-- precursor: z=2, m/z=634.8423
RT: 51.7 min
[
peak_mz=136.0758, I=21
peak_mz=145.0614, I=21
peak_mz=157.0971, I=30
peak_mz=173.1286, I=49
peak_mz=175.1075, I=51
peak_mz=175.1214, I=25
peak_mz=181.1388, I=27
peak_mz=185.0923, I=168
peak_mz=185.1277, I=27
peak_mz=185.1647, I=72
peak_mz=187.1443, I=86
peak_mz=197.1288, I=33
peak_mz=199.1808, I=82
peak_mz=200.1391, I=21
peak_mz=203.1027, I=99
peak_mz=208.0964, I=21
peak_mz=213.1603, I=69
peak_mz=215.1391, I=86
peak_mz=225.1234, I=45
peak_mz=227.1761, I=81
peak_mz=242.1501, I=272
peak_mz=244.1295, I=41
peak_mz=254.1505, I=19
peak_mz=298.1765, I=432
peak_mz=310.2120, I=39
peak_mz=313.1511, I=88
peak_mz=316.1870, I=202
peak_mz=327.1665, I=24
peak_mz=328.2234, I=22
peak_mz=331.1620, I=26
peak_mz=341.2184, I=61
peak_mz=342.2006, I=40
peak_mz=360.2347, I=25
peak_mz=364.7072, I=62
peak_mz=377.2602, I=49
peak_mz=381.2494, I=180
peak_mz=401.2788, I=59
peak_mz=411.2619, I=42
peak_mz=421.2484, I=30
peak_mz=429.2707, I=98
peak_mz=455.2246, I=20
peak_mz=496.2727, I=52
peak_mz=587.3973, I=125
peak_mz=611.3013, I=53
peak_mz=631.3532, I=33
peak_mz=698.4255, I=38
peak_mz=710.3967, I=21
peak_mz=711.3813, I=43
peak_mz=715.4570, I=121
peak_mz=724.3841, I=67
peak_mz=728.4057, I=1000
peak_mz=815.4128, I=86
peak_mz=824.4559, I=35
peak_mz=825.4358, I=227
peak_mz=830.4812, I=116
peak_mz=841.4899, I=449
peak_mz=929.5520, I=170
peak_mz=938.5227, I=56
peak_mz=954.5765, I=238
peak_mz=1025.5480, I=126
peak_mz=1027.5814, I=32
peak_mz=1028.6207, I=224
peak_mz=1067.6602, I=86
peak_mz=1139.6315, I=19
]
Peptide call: SGVSITIDDPVR[Label:13C(6)15N(4)]
Certainty: 99%
Molecular formula: C47[13C]6H91N11[15N]4O20
Calculated monoisotopic mass: 1267.6647 Da
Precursor mass error: +4.2 ppm
Bonds covered: 9 of 11
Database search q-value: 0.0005
From protein: Apoptotic chromatin condensation inducer in the nucleus (ACIN1, Q9UKV3)
Species: Homo sapiens
Fragment annotation:
  145.0614 b2+
  185.1277 y1+
  244.1295 b3+
  313.1511 b4-H2O+
  331.1620 b4+
  381.2494 y3+
  496.2727 y4+
  611.3013 y5+
  724.3841 y6+
  825.4358 y7+
  938.5227 y8+
  1025.5480 y9+

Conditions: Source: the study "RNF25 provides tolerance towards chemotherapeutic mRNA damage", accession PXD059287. The origin of the sample is Homo sapiens. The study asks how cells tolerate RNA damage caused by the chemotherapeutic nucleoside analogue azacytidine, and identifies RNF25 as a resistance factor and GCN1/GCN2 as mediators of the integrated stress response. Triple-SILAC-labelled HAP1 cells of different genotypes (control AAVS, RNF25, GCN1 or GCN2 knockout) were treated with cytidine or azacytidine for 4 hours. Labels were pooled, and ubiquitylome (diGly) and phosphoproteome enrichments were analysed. Recorded for this sample: strain: HAP1; material: cells; dose: 5 µM; time: 4 hours; extract: diGly (ubiquitin remnant) peptide enrichment. Proteolysis was carried out with trypsin. Tandem mass spectra were obtained on Q Exactive Plus by means of HCD fragmentation.